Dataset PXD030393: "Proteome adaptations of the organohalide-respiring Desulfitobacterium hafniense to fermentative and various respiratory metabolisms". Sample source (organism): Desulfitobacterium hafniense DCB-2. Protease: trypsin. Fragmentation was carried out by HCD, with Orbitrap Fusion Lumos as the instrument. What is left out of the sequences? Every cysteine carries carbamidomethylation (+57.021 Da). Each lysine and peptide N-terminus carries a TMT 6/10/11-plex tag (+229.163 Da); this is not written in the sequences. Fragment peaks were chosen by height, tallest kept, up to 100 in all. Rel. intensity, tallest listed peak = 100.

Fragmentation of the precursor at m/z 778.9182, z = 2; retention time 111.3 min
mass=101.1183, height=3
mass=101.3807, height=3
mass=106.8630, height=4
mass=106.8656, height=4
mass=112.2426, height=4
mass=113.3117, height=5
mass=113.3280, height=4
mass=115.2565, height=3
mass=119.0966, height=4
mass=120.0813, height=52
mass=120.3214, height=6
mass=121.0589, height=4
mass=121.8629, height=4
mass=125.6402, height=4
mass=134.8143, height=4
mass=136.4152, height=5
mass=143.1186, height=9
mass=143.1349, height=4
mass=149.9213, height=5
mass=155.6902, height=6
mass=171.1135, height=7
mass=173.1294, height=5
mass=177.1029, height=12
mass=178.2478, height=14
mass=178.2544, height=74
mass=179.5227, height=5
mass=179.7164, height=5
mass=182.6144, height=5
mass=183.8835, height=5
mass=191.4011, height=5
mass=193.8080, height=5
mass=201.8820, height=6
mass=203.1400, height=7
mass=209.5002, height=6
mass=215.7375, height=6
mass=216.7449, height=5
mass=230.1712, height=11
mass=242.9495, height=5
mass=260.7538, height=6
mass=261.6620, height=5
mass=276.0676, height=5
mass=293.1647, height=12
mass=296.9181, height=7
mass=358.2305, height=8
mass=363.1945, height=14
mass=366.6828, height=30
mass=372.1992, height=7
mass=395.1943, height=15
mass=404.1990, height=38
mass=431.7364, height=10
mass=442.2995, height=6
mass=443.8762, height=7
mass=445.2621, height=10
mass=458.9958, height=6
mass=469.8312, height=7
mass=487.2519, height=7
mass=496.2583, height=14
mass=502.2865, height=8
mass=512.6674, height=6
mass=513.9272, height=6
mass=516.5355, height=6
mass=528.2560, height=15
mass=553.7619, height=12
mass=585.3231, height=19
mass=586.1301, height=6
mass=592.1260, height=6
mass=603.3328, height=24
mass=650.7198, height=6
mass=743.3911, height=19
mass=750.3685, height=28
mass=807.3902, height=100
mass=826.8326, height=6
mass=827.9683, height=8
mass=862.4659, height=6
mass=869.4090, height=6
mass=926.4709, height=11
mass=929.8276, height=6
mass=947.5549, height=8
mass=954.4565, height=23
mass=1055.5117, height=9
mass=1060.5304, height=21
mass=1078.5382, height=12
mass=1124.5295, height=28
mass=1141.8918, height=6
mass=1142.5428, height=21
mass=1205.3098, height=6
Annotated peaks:
  203.1400 y2
  358.2305 b2
  445.2621 b3
  502.2865 b4
  603.3328 b5
  750.3685 b6
  807.3902 b7
  954.4565 b8
  1055.5117 b9
  1142.5428 b10
  585.3231 b5-H2O
  743.3911 b7-CH4SO
  1078.5382 b10-CH4SO
  1124.5295 b10-H2O
  926.4709 a8
  120.0813 F immonium
  230.1712 cleaved tag
Peptide call: GASGTM(+15.99)GFTSIVAL (0.99)
Modifications: oxidation on M6
Molecular formula: C65[13C]4H114N15[15N]O22S
Precursor mass error: +6.4 ppm
Explained intensity: 40%
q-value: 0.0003
From protein: Chemotaxis protein CheA (Dhaf_4155, B8FTS1)
Residues: 60-73
Taxon: Desulfitobacterium hafniense
Residues the ladder does not order: G1-A2, I11-V12, A13-L14